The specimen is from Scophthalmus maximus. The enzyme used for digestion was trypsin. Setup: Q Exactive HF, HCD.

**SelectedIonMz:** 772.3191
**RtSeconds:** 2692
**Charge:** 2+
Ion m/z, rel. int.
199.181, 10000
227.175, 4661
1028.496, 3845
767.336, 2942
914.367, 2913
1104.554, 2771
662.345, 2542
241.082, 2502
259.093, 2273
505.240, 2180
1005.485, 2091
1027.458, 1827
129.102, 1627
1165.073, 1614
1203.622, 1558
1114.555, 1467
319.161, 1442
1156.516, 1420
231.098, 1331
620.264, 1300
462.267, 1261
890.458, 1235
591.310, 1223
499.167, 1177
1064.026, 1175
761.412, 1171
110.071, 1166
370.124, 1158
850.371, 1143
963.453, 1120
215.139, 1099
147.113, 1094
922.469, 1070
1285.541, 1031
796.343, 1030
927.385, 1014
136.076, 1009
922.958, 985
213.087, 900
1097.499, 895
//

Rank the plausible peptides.
EEEELM[+15.9949]FDWGDK, 99%

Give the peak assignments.
147.11 y1 | 319.16 y3 | 505.24 y4 | 620.26 y5 | 767.34 y6 | 914.37 y7 | 1027.46 y8 | 1285.54 y10 | 259.09 b2 | 129.10 y1-H2O | 850.37 y7-CH4SO | 963.45 y8-CH4SO | 241.08 b2-H2O | 370.12 b3-H2O | 499.17 b4-H2O | 231.10 a2

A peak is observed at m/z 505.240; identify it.
m/z 505.240 corresponds to y4, i.e. the last 4 residues (WGDK), charge 1+.